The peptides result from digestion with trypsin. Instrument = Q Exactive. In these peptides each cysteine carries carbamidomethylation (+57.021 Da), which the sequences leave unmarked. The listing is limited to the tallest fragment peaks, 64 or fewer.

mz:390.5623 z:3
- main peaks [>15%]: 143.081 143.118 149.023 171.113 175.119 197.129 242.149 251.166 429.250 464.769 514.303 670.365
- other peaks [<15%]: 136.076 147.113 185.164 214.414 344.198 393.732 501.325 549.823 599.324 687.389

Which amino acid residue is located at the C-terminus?
Arginine, i.e. R.

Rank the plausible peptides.
AAVAAVADAVRR
Chance of being right: 99%

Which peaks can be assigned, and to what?
175.119 y1, 501.325 y4, 251.166 y4++, 687.389 y6, 344.198 y6++, 393.732 y7++, 429.250 y8++, 464.769 y9++, 514.303 y10++, 549.823 y11++, 143.081 b2, 242.149 b3, 599.324 y5-NH3, 670.365 y6-NH3, 143.118 AV-CO internal, 171.113 AV internal

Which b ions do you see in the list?
b2 and b3.

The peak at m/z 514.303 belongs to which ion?
At m/z 514.303 the ion is y10++, which denotes the last 10 residues (VAAVADAVRR), charge 2+.

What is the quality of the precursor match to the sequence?
Theory gives m/z 390.5632; the error is then -2.2 ppm.